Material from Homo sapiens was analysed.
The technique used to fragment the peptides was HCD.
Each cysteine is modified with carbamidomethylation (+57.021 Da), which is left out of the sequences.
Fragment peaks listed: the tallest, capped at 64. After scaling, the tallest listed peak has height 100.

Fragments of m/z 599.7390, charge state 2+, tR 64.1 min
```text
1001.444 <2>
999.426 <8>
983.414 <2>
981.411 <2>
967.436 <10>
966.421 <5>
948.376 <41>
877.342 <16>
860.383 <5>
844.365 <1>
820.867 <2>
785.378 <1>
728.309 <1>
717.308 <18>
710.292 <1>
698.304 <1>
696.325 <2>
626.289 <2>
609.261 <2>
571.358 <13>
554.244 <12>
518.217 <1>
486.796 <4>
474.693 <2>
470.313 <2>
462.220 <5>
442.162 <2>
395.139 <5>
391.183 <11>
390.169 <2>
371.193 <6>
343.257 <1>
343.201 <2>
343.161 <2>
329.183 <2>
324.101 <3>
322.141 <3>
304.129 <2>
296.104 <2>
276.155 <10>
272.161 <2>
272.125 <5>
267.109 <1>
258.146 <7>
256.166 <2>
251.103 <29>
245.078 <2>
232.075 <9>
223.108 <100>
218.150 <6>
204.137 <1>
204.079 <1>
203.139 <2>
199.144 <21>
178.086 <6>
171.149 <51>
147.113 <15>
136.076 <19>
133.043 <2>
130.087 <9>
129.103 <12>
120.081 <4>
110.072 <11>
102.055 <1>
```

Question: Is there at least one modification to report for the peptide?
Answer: No, nothing to report.

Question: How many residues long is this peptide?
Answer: 9 residues.

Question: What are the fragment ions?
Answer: 147.113 [y1], 276.155 [y2], 391.183 [y3], 554.244 [y4], 717.308 [y5], 877.342 [y6], 948.376 [y7], 474.693 [y7++], 251.103 [b2], 322.141 [b3], 129.103 [y1-H2O], 130.087 [y1-NH3], 258.146 [y2-H2O], 304.129 [b3-H2O], 223.108 [a2], 204.079 [internal AC-CO], 232.075 [internal AC], 245.078 [internal DE], 296.104 [internal CY-CO], 324.101 [internal CY], 395.139 [internal YAC], 442.162 [internal YYD], 102.055 [imm E], 133.043 [imm C(cam)], 136.076 [imm Y]

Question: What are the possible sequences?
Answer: SYACYYDEK
ID confidence: 99%

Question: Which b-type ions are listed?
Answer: b2 and b3.

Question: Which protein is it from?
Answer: Legumain (LGMN, Q99538), residues 216 to 224.